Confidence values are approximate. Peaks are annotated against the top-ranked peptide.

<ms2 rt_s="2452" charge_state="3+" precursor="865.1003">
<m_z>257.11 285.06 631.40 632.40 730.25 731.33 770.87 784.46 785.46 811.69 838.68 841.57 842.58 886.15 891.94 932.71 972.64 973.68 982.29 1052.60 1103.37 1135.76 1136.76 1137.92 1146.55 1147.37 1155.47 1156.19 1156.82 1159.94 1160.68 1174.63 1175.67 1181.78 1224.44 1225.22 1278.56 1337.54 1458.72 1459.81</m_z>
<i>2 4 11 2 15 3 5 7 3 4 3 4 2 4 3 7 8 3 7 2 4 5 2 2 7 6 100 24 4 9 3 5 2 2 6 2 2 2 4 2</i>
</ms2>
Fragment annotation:
257.11: a2
285.06: b2
631.40: y5
632.40: y5 isotope
730.25: y6 or b12^2
811.69: b13^2
841.57: y7-18
842.58: y7-18 isotope
932.71: b15^2
972.64: y8
973.68: y8 isotope
982.29: b16^2
1052.60: b9
1103.37: b18^2
1135.76: y9
1136.76: y9 isotope
1155.47: y19^2
1159.94: b19^2
1181.78: b10
1224.44: b20^2
1458.72: b12
1459.81: b12 isotope
Top candidate: [Carbamidomethyl]-NIPTVNENLENYYLEVNQLEK
Confidence in the match: outside chance

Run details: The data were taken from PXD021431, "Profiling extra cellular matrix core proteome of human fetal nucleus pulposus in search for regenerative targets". Source species: Homo sapiens. Protease: trypsin. The fragmentation method was CID, and the measurements were made on LTQ Orbitrap Velos. Fragment tolerance: 0.5 m/z.